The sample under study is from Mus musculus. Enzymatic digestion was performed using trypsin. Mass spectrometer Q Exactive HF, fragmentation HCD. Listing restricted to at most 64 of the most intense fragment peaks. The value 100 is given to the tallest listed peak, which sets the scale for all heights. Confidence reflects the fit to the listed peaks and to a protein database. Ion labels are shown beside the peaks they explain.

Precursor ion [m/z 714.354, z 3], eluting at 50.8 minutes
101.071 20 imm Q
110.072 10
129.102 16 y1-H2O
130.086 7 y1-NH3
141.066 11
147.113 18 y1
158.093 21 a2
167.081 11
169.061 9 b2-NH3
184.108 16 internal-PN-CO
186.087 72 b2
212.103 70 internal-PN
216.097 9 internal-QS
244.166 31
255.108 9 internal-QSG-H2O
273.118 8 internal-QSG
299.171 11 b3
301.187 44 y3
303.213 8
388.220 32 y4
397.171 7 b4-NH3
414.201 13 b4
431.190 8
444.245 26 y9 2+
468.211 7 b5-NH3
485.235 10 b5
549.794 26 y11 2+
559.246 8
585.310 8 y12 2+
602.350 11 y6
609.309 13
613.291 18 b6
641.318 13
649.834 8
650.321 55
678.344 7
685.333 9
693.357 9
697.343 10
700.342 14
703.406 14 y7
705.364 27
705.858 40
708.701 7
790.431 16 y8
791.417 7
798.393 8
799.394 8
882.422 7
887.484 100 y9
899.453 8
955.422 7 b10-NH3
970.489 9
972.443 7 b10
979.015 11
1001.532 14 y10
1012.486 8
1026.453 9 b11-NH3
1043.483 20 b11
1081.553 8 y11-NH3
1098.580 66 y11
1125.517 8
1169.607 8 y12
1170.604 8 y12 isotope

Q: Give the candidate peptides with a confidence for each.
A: ANIDAQSGSQAPNPSTTISPGK
Certainty: confident

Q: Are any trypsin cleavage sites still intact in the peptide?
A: There are none.

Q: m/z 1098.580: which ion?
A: m/z 1098.580 is identified as y11, representing the last 11 residues (PNPSTTISPGK), charge 1+.